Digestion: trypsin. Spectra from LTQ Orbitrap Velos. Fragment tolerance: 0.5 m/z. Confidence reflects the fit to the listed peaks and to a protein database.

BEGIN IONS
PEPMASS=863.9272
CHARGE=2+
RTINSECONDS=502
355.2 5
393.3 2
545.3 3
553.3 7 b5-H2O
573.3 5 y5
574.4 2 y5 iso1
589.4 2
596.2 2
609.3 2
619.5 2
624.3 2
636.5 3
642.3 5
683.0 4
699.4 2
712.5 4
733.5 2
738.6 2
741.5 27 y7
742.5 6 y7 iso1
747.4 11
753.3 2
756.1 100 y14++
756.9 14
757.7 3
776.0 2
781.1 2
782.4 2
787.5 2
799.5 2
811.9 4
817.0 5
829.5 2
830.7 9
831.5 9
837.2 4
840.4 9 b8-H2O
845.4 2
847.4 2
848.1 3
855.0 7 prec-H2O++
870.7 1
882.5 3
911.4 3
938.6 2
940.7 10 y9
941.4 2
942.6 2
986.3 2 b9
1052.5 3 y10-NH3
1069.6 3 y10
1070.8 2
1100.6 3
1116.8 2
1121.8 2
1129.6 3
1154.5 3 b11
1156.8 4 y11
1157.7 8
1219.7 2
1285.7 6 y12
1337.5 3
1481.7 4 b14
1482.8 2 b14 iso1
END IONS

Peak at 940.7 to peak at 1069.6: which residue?
A difference of 128.9 is observed; it matches glutamate (E), residue mass 129.0.

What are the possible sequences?
SEPQESEAKPAPTEVK
Reliability: firm, 99%

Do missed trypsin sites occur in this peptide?
None.

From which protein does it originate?
Neural cell adhesion molecule 1 (Ncam1, P13596), residues 827 to 842.

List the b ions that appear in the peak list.
b9, b11 and b14.

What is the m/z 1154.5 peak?
The m/z 1154.5 peak is b11, meaning the first 11 residues (SEPQESEAKPA), charge 1+.